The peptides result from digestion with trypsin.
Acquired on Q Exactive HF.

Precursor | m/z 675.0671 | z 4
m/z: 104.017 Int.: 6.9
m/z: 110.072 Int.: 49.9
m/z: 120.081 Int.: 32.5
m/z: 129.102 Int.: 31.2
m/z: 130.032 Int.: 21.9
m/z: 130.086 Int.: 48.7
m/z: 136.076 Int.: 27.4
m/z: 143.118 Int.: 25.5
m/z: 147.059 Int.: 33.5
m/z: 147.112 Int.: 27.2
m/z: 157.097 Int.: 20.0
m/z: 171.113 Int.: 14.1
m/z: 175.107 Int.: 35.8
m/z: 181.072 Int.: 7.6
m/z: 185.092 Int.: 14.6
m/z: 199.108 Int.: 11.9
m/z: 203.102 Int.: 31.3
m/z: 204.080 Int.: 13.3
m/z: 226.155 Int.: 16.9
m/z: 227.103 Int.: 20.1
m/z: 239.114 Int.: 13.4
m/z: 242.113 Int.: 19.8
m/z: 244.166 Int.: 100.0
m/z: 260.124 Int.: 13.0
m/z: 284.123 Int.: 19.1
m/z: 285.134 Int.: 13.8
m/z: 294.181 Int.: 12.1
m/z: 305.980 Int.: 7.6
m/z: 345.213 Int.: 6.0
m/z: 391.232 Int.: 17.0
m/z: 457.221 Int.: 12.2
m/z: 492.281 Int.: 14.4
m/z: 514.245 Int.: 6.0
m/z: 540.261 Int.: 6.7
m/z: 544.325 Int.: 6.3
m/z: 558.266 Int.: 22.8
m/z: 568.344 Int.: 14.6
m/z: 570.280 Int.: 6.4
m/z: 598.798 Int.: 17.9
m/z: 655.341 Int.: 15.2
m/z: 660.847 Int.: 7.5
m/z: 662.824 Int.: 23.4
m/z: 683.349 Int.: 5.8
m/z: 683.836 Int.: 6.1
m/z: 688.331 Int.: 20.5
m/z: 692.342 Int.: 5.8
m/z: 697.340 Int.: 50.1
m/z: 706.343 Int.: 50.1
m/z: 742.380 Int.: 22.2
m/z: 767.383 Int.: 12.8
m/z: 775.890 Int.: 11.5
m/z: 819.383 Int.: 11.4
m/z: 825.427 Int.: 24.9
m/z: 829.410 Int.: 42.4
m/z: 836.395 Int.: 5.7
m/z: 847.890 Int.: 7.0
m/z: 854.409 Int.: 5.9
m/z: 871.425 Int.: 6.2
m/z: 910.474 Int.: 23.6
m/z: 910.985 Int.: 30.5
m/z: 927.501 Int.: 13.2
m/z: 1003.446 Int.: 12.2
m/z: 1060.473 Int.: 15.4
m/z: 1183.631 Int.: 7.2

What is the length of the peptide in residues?
Its length is 24 residues.

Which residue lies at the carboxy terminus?
Lysine, symbol K.

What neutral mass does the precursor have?
2696.239 Da = 4 × (m/z − 1.00728).

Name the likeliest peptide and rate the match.
ATFHTPFSHLGQSPEGC(+71.04)SSYTFPK
Match probability: 90%
Also possible: none

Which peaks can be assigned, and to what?
H immonium: 110.072
F immonium: 120.081
y1-H2O: 129.102
y1-NH3: 130.086
Y immonium: 136.076
internal LG-CO: 143.118
y1: 147.112
internal SP-CO: 157.097
internal LG: 171.113
internal SP: 185.092
internal TP: 199.108
y2-H2O: 226.155
internal PE: 227.103
internal HT: 239.114
y2: 244.166
internal PEG: 284.123
internal FH: 285.134
y3: 391.232
b4: 457.221
y4: 492.281
b5-H2O: 540.261
b5: 558.266
b10^2: 570.280
b11^2: 598.798
y5: 655.341
b12^2: 662.824
b13-H2O^2: 697.340
b13^2: 706.343
y6: 742.380
b15^2: 819.383
y7: 829.410
y15^2: 836.395
b16^2: 847.890
b8-H2O: 871.425
y8: 1003.446
y9: 1060.473